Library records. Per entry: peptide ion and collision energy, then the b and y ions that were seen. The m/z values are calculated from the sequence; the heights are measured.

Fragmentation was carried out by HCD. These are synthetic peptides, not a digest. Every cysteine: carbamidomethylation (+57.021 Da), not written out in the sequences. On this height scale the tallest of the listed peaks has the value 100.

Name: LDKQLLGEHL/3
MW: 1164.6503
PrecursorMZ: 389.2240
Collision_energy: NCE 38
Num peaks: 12
132.102 2 y1
229.118 4 b2
269.161 100 y2
356.224 1 b6++
357.213 8 b3
398.203 6 y3
449.256 2 b8++
455.225 44 y4
485.272 35 b4
568.309 17 y5
598.356 6 b5
681.393 7 y6

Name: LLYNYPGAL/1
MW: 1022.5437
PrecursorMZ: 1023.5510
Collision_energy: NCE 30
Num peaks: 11
132.102 2 y1
203.139 6 y2
227.175 24 b2
260.160 6 y3
357.213 100 y4
390.239 14 b3
504.282 25 b4
520.277 23 y5
667.345 22 b5
764.398 1 b6
892.456 3 b8

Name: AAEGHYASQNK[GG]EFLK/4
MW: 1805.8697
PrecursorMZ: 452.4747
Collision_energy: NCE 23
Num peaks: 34
143.081 29 b2
147.113 20 y1
233.606 1 b5++
260.197 8 y2
272.124 2 b3
389.727 3 y5++
394.172 1 b8++
407.265 14 y3
424.530 3 b11+++
446.748 5 y6++
447.898 2 y10+++
458.201 1 b9++
467.544 1 b12+++
493.584 4 y11+++
510.777 2 y7++
512.592 15 y12+++
515.223 2 b10++
536.308 26 y4
554.293 5 y8++
555.606 100 y13+++
579.285 100 y14+++
589.812 4 y9++
629.268 3 b6
636.292 1 b11++
671.344 5 y10++
700.305 2 b7
700.813 2 b12++
739.873 3 y11++
768.384 5 y12++
774.347 5 b13++
778.446 7 y5
787.337 2 b8
892.489 8 y6
915.396 2 b9